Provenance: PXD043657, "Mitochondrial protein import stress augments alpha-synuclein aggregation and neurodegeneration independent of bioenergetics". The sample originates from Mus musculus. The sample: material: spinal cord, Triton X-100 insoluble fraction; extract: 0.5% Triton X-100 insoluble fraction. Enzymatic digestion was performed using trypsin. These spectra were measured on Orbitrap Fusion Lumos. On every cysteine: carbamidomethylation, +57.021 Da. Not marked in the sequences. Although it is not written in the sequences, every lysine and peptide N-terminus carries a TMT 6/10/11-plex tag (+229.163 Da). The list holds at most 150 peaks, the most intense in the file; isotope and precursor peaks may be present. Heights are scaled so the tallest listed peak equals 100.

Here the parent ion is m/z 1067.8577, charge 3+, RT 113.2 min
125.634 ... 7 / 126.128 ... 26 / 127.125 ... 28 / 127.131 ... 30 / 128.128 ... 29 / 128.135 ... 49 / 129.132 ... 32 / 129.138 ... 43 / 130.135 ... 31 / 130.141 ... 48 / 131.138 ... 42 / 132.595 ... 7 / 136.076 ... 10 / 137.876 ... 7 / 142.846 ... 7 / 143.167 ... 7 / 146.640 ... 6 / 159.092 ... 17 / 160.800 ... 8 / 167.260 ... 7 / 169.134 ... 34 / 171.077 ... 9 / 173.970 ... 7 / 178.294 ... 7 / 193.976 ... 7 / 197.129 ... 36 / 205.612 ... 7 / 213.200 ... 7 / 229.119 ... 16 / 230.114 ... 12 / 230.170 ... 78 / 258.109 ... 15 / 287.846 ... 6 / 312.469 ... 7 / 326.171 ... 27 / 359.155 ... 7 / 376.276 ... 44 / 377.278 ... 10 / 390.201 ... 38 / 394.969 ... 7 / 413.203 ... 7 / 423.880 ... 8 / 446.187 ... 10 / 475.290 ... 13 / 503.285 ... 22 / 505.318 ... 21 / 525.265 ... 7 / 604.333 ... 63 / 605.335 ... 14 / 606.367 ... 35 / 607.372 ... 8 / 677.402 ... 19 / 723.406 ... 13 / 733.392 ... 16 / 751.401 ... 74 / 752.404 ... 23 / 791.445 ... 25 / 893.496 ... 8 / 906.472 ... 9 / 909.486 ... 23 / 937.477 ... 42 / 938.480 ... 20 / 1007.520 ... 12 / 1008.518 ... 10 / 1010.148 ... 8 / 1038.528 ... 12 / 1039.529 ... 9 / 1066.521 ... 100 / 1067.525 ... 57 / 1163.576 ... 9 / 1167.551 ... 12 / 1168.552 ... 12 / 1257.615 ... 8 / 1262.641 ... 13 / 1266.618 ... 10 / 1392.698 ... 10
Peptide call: CLTFWEPVESTQEVVCTDNATEK
Posterior probability: 99%
Modified residues: only the fixed ones
Theoretical neutral mass: 3200.5412 Da
Precursor error: +3.2 ppm
Share of listed intensity explained: 77%
Backbone bonds with an ion: 16 of 22
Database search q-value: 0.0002
Measured neutral mass: 3200.551 Da
Peptide ends: one end was not made by the enzyme
Fragment assignments:
126.128	reporter ion
127.125	reporter ion
127.131	reporter ion
128.128	reporter ion
128.135	reporter ion
129.132	reporter ion
129.138	reporter ion
130.135	reporter ion
130.141	reporter ion
131.138	reporter ion
159.092	immonium W
169.134	internal PV-CO
197.129	internal PV
229.119	internal VE
230.114	internal TQ
230.170	whole tag
258.109	internal QE
326.171	internal EPV
359.155	internal TQE
376.276	y1
377.278	y1 13C
390.201	b1
413.203	internal PVES
446.187	internal ESTQ
475.290	a2
503.285	b2
505.318	y2
604.333	b3
605.335	b3 13C
606.367	y3
607.372	y3 13C
677.402	y4
723.406	a4
733.392	b4-H2O
751.401	b4
752.404	b4 13C
791.445	y5
906.472	y6
909.486	a5
937.477	b5
938.480	b5 13C
1007.520	y7
1008.518	y7 13C
1163.576	b7
1167.551	y8
1168.552	y8 13C
1262.641	b8
1266.618	y9